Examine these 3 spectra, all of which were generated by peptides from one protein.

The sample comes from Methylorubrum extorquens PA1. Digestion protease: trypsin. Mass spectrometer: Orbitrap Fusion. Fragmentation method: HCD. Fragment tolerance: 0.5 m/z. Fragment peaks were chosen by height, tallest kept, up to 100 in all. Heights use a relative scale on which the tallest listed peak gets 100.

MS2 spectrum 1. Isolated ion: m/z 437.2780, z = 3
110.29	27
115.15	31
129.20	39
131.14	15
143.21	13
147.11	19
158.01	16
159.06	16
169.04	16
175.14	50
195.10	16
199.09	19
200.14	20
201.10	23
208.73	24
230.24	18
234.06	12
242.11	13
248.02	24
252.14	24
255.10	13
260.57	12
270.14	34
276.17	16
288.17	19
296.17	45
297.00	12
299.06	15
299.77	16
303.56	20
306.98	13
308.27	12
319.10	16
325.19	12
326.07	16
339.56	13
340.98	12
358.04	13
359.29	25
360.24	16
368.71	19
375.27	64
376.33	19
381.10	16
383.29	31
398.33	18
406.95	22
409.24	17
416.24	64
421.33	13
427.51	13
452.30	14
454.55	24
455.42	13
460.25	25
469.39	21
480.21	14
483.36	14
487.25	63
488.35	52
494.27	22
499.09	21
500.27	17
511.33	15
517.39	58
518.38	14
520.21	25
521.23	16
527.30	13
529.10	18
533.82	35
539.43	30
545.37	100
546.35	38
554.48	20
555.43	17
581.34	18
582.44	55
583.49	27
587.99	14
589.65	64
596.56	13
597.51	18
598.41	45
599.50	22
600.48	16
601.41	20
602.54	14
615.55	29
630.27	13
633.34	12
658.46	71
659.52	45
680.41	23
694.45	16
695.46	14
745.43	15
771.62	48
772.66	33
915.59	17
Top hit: AKLVGLIQAPATK (confident, 99%)
Assigned peaks: y1+ 147.11, y2+ 248.02, y3+ 319.10, y4+ 416.24, y5+ 487.25, y6++ 308.27, y8++ 421.33, b2+ 200.14, y1-H2O+ 129.20, b5+ or y5-H2O+ 469.39, b6+ or b12++ 582.44

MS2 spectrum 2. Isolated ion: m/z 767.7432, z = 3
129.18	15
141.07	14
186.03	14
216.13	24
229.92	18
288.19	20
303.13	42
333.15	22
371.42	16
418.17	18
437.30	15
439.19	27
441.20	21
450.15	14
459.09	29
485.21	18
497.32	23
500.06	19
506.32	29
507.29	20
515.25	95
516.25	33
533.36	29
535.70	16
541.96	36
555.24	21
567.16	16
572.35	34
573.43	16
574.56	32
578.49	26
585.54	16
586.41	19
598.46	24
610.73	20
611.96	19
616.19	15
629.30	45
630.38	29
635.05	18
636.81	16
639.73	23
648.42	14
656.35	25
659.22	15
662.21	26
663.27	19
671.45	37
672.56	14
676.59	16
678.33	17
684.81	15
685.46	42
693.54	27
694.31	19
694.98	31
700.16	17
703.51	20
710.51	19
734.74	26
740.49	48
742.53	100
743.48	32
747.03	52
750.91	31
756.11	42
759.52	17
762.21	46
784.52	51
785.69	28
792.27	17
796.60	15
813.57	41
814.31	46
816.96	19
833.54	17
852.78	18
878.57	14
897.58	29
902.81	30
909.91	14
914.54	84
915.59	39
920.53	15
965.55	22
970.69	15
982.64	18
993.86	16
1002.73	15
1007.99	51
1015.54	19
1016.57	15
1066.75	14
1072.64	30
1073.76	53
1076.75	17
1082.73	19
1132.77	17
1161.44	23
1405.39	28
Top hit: TNDKLVILGGAM[Oxidation]GTTALNPDGVK (confident, 99%)
Assigned peaks: y4+ 418.17, y5+ 515.25, y6+ 629.30, y7+ 742.53, y8+ 813.57, y9+ 914.54, y10+ 1015.54, y11+ 1072.64, y16++ 759.52, b2+ 216.13, b5+ 572.35, b6+ 671.45, b7+ 784.52, b8+ 897.58, b10++ 506.32, b11+ 1082.73, b11++ 541.96, y1-H2O+ 129.18, b13-H2O++ 635.05, b14-H2O++ 685.46, a3+ or y3+ 303.13, y5+ isotope 516.25, b5+ isotope 573.43, b6+ isotope 672.56, y7+ isotope 743.48, b7+ isotope 785.69, y9+ isotope 915.59, y10+ isotope 1016.57

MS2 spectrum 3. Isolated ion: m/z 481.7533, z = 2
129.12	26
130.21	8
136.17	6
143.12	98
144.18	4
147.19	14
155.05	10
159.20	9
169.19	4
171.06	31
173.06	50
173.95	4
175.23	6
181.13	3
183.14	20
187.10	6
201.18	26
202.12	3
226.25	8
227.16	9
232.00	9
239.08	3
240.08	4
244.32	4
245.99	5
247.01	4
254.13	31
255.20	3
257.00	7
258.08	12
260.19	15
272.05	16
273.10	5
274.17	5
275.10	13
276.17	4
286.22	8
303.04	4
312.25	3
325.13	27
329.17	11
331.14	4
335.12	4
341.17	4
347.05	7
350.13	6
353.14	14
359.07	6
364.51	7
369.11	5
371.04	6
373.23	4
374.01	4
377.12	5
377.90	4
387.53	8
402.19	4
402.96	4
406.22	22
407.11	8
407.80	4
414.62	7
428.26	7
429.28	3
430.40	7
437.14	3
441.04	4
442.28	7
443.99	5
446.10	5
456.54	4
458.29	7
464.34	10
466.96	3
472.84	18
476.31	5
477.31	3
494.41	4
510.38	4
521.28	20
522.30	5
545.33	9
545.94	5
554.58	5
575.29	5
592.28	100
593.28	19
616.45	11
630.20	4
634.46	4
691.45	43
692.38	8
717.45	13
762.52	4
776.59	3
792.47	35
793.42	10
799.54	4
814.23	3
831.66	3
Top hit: GLTVADMQK (confident, 99%)
Assigned peaks: y1+ 147.19, y2+ 275.10, y3+ 406.22, y4+ 521.28, y5+ 592.28, y6+ 691.45, y7+ 792.47, b2+ 171.06, b3+ 272.05, b5+ 442.28, y1-H2O+ 129.12, y2-NH3+ 258.08, b3-H2O+ 254.13, b4-H2O+ 353.14, a2+ 143.12, precursor-H2O++ 472.84, y3+ isotope 407.11, y4+ isotope 522.30, y5+ isotope 593.28, y6+ isotope 692.38, y7+ isotope 793.42

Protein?
Large ribosomal subunit protein uL10 (rplJ, A9W8N6).

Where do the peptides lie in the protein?
GLTVADMQK (30-38), TNDKLVILGGAMGTTALNPDGVK (99-121), AKLVGLIQAPATK (134-146).

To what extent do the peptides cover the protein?
26% of the sequence (45 out of 172 residues).